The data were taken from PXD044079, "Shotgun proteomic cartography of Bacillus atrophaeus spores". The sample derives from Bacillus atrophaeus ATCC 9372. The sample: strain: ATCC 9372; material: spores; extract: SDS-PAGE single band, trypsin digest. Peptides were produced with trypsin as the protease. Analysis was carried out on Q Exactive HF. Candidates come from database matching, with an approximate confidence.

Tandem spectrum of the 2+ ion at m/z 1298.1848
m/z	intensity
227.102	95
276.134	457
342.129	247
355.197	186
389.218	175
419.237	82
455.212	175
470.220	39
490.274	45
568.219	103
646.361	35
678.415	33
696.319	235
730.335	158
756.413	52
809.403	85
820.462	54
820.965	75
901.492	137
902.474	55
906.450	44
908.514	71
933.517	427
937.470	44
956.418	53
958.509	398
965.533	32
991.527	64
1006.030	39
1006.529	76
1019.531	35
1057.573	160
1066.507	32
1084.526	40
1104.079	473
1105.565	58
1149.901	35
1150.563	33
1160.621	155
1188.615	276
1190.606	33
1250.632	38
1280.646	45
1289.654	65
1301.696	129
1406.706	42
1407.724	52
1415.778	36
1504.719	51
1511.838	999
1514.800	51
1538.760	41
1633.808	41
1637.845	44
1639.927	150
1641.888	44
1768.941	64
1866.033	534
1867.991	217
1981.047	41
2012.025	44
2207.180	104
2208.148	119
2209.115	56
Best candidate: FQLPEDPEKPIIMVGPGTGVAPFR (prob. 99%)
Modified residues: none
Calculated monoisotopic mass: 2594.3567 Da
Matched intensity: 80%
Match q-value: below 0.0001
Source protein: Bifunctional cytochrome P450/NADPH--P450 reductase (BATR1942_01195, A0ABN3Z921)
Location: 901-924
Taxon: Bacillus atrophaeus
Neutral mass: 2594.355 Da
Fragment annotation:
227.102: int. PE
276.134: b2
342.129: int. PED
355.197: int. PEK
389.218: b3
419.237: y3
455.212: int. LPED
470.220: int. DPEK
490.274: y4
568.219: int. PEDPE
646.361: y6
678.415: int. PEKPII
696.319: int. PEDPEK
730.335: b6
756.413: y15²⁺
820.462: y16²⁺
820.965: y16²⁺ iso1
901.492: y9
933.517: y18²⁺
956.418: b8
958.509: y10
1057.573: y11
1066.507: b9-H2O
1084.526: b9
1104.079: y21²⁺
1160.621: y22²⁺
1188.615: y12
1289.654: p-NH3²⁺
1301.696: y13
1407.724: b12
1511.838: y15
1637.845: b14
1639.927: y16
1866.033: y18
1981.047: y19
2207.180: y21